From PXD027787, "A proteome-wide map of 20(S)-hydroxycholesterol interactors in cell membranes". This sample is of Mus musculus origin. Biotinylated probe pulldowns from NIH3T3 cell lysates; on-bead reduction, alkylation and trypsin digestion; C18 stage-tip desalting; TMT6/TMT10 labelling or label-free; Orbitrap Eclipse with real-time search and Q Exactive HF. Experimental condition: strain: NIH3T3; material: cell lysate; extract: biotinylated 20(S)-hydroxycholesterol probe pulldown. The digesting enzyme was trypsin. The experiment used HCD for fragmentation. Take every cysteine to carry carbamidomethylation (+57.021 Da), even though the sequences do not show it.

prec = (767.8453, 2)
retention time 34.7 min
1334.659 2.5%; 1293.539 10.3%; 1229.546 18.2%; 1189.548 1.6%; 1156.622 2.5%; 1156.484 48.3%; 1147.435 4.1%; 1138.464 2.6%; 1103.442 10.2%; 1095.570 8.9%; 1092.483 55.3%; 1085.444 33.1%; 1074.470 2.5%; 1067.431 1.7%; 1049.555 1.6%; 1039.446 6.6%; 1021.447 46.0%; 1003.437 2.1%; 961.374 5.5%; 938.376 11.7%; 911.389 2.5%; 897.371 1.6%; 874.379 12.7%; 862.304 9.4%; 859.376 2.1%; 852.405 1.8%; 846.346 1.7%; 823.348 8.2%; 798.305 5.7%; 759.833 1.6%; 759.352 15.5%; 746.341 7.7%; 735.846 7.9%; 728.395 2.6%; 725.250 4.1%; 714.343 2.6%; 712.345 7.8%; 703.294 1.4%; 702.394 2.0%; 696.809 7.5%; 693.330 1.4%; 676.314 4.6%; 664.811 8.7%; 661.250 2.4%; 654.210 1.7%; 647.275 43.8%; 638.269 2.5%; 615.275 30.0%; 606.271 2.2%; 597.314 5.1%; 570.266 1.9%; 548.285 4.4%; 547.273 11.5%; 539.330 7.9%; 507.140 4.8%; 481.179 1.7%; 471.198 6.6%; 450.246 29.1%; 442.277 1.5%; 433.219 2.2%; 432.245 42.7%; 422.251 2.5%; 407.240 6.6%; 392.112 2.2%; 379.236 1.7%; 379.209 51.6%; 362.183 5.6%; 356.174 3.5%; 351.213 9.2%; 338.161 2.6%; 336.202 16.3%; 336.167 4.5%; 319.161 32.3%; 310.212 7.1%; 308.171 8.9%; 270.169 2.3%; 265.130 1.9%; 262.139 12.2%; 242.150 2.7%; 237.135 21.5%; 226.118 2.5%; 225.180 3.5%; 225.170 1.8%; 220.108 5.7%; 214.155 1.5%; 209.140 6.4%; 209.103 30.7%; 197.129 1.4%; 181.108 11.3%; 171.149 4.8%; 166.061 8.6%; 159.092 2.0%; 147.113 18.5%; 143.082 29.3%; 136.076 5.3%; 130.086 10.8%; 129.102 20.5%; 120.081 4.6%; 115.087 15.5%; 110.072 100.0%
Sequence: [+43.0058]-VVHAFDM[+15.9949]EDLGDK (confidence 85%)
Molecular formula: C65H99N17O24S
Monoisotopic mass: 1533.6770 Da
Precursor error: -0.6 ppm
Backbone bonds with an ion: 12 of 12
From protein: CDGSH iron-sulfur domain-containing protein 1 (Cisd1, Q91WS0)
Residues: 56-68
Measured neutral mass: 1533.676 Da
Order not fixed by the main ion series: none
Fragment matches:
110.072	imm H
115.087	a1
120.081	imm F
129.102	y1-H2O
130.086	y1-NH3
143.082	b1
147.113	y1
181.108	HA-CO internal
209.103	HA internal
209.140	VH-CO internal
214.155	a2
237.135	VH internal
242.150	b2
262.139	y2
308.171	VHA internal
319.161	y3
351.213	a3
356.174	HAF internal
379.209	b3
392.112	DM[+15.9949]E internal
422.251	a4
432.245	y4
450.246	b4
471.198	HAFD internal
481.179	AFDM[+15.9949] internal
507.140	DM[+15.9949]ED internal
547.273	y5
597.314	b5
615.275	y11-CH4SO²⁺
638.269	y11-H2O²⁺
647.275	y11²⁺
664.811	y12-CH4SO²⁺
676.314	y6
696.809	y12²⁺
712.345	b6
735.846	parent-CH4SO²⁺
759.352	y7-CH4SO
823.348	y7
859.376	b7
874.379	y8-CH4SO
938.376	y8
1021.447	y9-CH4SO
1039.446	b9-CH4SO
1067.431	y9-H2O
1085.444	y9
1092.483	y10-CH4SO
1103.442	b9
1138.464	y10-H2O
1156.484	y10
1229.546	y11-CH4SO
1293.539	y11